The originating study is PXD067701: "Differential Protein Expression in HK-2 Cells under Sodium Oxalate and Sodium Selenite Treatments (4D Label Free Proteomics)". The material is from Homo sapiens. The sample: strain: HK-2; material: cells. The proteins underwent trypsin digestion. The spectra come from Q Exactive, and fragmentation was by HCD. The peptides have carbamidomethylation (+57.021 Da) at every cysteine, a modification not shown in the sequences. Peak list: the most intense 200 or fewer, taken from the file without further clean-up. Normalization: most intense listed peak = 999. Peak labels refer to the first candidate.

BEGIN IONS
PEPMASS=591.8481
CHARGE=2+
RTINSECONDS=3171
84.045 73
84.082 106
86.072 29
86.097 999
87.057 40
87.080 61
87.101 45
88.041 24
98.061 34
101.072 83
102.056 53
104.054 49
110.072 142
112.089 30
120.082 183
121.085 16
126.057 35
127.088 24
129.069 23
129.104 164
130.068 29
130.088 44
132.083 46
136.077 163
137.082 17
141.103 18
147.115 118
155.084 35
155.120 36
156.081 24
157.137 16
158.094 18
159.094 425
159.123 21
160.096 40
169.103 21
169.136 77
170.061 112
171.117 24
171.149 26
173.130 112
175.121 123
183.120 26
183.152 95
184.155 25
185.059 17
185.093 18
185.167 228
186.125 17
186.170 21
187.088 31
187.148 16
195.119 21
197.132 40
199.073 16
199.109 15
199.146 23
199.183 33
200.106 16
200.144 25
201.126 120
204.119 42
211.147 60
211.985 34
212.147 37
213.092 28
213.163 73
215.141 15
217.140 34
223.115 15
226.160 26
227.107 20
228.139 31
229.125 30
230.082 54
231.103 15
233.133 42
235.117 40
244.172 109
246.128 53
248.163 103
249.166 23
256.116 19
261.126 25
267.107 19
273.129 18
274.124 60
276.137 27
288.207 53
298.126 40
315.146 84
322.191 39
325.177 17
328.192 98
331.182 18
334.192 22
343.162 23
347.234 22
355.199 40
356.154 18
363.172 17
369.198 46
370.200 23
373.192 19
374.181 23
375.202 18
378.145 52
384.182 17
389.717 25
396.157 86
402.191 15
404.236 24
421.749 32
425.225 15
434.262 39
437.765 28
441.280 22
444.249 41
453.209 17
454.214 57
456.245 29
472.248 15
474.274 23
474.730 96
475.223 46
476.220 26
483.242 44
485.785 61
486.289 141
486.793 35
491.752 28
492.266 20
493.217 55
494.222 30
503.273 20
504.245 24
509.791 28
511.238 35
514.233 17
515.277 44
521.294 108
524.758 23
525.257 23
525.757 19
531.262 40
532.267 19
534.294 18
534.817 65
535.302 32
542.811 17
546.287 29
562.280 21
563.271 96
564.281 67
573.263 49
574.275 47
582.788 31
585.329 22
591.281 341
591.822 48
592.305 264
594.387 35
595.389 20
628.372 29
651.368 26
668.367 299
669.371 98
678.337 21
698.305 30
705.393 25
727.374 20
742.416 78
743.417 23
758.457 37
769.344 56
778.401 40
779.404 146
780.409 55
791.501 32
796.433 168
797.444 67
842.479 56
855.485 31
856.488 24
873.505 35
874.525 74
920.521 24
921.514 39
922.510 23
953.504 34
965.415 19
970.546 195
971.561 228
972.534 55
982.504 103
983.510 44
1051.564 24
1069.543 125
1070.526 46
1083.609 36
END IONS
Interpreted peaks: 84.045: imm E-H2O, 84.082: imm K-NH3, 86.097: imm L/I, 87.057: imm N, 87.101: imm L/I isotope, 88.041: imm D, 102.056: imm E, 129.104: y1-H2O, 130.088: y1-NH3, 147.115: y1, 185.167: a2, 186.170: a2 isotope, 213.163: b2, 244.172: y2, 328.192: b3, 343.162: internal DIN, 355.199: y3-H2O, 441.280: b4, 444.249: y4, 515.277: y5, 628.372: y6, 651.368: b6-NH3, 742.416: y7, 743.417: y7 isotope, 855.485: y8, 856.488: y8 isotope, 921.514: b9-H2O, 922.510: b9-H2O isotope, 953.504: y9-NH3, 970.546: y9, 1083.609: y10
Top candidate: VLDINLAAEPK [90%]
Mods: none | Backbone bonds with an ion: 9 of 10 | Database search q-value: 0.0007 | Source protein: Heterogeneous nuclear ribonucleoproteins C1/C2 (HNRNPC, P07910) | Peptide ends: one end was not made by the enzyme | Residues whose order the peaks leave open: A8-E9